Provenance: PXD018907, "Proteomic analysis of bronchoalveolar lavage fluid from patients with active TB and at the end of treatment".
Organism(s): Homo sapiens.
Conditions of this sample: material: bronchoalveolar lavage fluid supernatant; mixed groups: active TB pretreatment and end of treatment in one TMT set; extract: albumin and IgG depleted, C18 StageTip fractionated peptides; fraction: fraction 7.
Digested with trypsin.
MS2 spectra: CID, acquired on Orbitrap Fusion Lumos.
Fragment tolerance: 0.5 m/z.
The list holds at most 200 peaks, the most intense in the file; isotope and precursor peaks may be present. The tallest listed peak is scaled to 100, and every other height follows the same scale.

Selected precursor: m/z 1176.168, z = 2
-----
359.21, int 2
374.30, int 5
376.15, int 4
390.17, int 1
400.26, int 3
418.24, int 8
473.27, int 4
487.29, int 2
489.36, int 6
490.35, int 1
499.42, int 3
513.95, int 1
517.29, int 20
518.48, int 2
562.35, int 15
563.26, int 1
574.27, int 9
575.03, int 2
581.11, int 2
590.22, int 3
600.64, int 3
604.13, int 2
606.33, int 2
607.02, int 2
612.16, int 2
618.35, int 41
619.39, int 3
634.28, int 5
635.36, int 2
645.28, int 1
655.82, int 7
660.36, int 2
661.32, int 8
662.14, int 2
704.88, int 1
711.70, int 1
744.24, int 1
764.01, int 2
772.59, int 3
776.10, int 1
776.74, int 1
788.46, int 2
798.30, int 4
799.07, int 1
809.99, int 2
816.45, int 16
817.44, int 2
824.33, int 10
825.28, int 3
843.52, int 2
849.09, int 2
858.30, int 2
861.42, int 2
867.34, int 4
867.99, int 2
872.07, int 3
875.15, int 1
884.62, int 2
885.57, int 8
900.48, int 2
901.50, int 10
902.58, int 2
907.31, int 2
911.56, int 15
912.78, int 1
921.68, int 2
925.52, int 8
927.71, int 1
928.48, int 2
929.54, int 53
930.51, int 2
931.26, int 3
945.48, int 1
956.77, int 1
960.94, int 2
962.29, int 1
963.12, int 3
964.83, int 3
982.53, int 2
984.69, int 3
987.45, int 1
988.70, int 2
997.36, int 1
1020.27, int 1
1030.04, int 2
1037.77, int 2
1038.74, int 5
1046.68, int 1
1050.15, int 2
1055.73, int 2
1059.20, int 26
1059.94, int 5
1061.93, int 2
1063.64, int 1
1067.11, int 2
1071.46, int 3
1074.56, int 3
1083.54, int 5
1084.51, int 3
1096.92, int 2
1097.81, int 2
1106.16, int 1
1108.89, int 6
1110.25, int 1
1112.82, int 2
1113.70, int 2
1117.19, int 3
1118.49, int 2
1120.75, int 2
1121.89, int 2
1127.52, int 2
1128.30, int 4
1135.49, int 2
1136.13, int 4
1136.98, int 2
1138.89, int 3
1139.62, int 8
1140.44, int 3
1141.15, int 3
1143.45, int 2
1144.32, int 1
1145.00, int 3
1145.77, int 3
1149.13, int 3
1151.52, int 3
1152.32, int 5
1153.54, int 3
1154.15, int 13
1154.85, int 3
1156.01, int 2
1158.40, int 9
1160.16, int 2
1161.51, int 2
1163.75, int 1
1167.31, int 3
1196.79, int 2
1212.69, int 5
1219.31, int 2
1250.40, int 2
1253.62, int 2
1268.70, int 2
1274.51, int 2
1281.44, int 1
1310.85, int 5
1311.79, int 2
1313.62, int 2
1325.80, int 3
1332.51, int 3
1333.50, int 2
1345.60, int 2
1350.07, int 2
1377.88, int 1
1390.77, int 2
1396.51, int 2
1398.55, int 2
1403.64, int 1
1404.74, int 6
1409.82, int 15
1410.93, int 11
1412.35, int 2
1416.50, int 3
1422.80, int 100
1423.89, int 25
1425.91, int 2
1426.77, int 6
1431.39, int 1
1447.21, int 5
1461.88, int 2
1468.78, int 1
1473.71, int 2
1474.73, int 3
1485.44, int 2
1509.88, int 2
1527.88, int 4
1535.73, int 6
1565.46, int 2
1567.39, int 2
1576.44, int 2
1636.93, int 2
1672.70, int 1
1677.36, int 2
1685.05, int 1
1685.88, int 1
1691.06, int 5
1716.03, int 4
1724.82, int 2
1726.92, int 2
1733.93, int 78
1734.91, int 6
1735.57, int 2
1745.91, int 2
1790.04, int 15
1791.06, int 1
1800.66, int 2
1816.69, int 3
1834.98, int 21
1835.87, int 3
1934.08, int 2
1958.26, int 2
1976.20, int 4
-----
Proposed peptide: (tmt)-STVTPTLPGETLTYVWK(tmt) (almost certain, 99%)
PTMs: a TMT 6/10/11-plex tag on the N-terminus and a TMT 6/10/11-plex tag on K17
Calculated monoisotopic mass: 2350.3190 Da
Backbone bonds with an ion: 14 of 16
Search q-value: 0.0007
Taxon: Homo sapiens
Order taken from the database: S1-T2, W16-K17
Assignments: 562.35 is y2, 661.32 is y3, 824.33 is y4, 925.52 is y5, 1038.74 is y6, 1139.62 is y7, 1268.70 is y8, 1325.80 is y9, 1422.80 is y10, 1636.93 is y12, 1733.93 is y13, 1834.98 is y14, 418.24 is b2, 517.29 is b3, 618.35 is b4, 816.45 is b6, 929.54 is b7, 1083.54 is b9, 1212.69 is b10, 1426.77 is b12, 1527.88 is b13, 1790.04 is b15, 1404.74 is y10-H2O, 1716.03 is y13-H2O, 400.26 is b2-H2O, 499.42 is b3-H2O, 911.56 is b7-H2O, 489.36 is a3, 788.46 is a6, 901.50 is a7, 518.48 is b3+i, 563.26 is y2+i, 619.39 is b4+i, 662.14 is y3+i, 817.44 is b6+i, 825.28 is y4+i, 930.51 is b7+i, 1084.51 is b9+i, 1140.44 is y7+i, 1423.89 is y10+i, 1734.91 is y13+i, 1791.06 is b15+i, 1835.87 is y14+i